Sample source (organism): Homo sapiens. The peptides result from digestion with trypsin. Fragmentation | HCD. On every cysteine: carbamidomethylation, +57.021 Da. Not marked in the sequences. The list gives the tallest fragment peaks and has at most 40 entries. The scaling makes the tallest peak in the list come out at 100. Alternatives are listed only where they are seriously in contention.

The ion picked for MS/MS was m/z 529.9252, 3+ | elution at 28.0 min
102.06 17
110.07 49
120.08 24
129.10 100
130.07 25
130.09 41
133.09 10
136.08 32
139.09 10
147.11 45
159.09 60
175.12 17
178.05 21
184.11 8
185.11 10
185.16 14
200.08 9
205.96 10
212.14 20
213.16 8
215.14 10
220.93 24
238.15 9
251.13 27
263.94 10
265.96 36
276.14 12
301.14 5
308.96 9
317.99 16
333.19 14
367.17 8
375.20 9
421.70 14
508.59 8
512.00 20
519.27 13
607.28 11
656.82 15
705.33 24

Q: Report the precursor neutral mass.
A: With 1.00728 as the proton mass, (m/z − 1.00728) × 3 = 1586.754 Da.

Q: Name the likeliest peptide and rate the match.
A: M[+15.9949]KVLEEHGEWWK
Certainty: very strong, 99%
Other contenders: nothing close

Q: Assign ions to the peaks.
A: 102.06 (E immonium), 110.07 (H immonium), 129.10 (y1-H2O), 130.09 (y1-NH3), 147.11 (y1), 159.09 (W immonium), 212.14 (b2-CH4SO), 276.14 (b2), 333.19 (y2), 375.20 (b3), 421.70 (y6^2+), 508.59 (prec-CH4SO^3+), 519.27 (y3), 607.28 (y9^2+), 656.82 (y10^2+), 705.33 (y5)

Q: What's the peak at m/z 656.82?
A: Peak m/z 656.82 -> y10^2+: the last 10 residues (VLEEHGEWWK), charge 2+.

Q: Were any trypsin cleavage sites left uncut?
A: The sequence shows 1: after K2.

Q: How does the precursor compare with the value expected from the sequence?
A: By calculation the m/z is 529.9257, which means an error of -0.9 ppm.